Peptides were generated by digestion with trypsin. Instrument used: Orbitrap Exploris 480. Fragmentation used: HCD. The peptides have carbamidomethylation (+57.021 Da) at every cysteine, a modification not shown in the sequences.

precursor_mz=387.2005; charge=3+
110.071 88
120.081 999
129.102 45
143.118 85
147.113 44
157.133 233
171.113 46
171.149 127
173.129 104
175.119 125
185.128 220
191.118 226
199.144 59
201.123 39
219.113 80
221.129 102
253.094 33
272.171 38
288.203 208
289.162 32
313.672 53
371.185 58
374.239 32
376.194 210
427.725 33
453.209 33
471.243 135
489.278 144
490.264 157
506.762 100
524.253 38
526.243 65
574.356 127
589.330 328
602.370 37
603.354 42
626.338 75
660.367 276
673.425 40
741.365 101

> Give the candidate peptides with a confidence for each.
FASLDHISGGR
Match confidence: very strong

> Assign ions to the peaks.
H immonium (110.071) | F immonium (120.081) | internal SL-CO (173.129) | y1 (175.119) | a2 (191.118) | internal SL (201.123) | b2 (219.113) | internal DH (253.094) | y3 (289.162) | y6++ (313.672) | y7++ (371.185) | y4 (376.194) | y8++ (427.725) | internal SLDH (453.209) | y9++ (471.243) | y5 (489.278) | y10++ (506.762) | y6 (626.338) | y7 (741.365)

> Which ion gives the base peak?
Assignment for m/z 120.081: F immonium, i.e. the immonium ion of phenylalanine.